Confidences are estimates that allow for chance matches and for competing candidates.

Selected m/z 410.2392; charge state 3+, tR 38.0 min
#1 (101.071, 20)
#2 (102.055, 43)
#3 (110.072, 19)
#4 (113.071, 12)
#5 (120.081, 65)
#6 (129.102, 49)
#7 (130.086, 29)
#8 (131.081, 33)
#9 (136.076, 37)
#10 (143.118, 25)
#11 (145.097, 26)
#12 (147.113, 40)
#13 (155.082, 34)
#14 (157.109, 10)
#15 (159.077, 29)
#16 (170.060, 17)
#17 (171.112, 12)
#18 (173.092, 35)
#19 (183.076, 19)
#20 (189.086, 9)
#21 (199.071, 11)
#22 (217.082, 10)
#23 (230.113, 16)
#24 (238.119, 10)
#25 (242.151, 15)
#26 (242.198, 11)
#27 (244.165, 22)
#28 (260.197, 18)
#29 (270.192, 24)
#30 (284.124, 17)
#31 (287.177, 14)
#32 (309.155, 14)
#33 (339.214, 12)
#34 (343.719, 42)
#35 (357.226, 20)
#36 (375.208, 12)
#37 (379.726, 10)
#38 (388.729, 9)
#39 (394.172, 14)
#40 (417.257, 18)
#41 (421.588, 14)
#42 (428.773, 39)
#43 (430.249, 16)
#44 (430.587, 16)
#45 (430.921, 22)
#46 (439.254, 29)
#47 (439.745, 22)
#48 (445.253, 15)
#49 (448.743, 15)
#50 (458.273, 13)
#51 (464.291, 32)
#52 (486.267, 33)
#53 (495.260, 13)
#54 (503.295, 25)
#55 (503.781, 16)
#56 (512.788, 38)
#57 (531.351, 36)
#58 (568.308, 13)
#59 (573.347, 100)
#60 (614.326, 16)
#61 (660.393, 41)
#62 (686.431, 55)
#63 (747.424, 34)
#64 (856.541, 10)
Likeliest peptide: EATAGIIGVNRK 0.99
Molecular formula: C52H93N17O17
Peak labels:
#1 (101.071, 20) "?"
#2 (102.055, 43) "a1"
#3 (110.072, 19) "?"
#4 (113.071, 12) "?"
#5 (120.081, 65) "?"
#6 (129.102, 49) "y1-18"
#7 (130.086, 29) "y1-17"
#8 (131.081, 33) "?"
#9 (136.076, 37) "?"
#10 (143.118, 25) "?"
#11 (145.097, 26) "?"
#12 (147.113, 40) "y1"
#13 (155.082, 34) "?"
#14 (157.109, 10) "?"
#15 (159.077, 29) "?"
#16 (170.060, 17) "?"
#17 (171.112, 12) "?"
#18 (173.092, 35) "a2"
#19 (183.076, 19) "b2-18"
#20 (189.086, 9) "?"
#21 (199.071, 11) "?"
#22 (217.082, 10) "?"
#23 (230.113, 16) "internal TAG"
#24 (238.119, 10) "?"
#25 (242.151, 15) "internal AGI"
#26 (242.198, 11) "?"
#27 (244.165, 22) "?"
#28 (260.197, 18) "?"
#29 (270.192, 24) "?"
#30 (284.124, 17) "b3-18"
#31 (287.177, 14) "y5(2+)"
#32 (309.155, 14) "?"
#33 (339.214, 12) "?"
#34 (343.719, 42) "y6(2+)"
#35 (357.226, 20) "?"
#36 (375.208, 12) "?"
#37 (379.726, 10) "?"
#38 (388.729, 9) "?"
#39 (394.172, 14) "?"
#40 (417.257, 18) "y3"
#41 (421.588, 14) "?"
#42 (428.773, 39) "y8(2+)"
#43 (430.249, 16) "?"
#44 (430.587, 16) "?"
#45 (430.921, 22) "?"
#46 (439.254, 29) "?"
#47 (439.745, 22) "?"
#48 (445.253, 15) "?"
#49 (448.743, 15) "?"
#50 (458.273, 13) "?"
#51 (464.291, 32) "y9(2+)"
#52 (486.267, 33) "?"
#53 (495.260, 13) "?"
#54 (503.295, 25) "?"
#55 (503.781, 16) "?"
#56 (512.788, 38) "?"
#57 (531.351, 36) "?"
#58 (568.308, 13) "?"
#59 (573.347, 100) "y5"
#60 (614.326, 16) "?"
#61 (660.393, 41) "?"
#62 (686.431, 55) "y6"
#63 (747.424, 34) "?"
#64 (856.541, 10) "y8"

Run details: Organism: Mus musculus. Experimental condition: strain: C57BL/10J; extract: SDS lysate, MED FASP LysC and trypsin digest. Protein cleavage by trypsin. Run on Q Exactive HF, fragmented with HCD.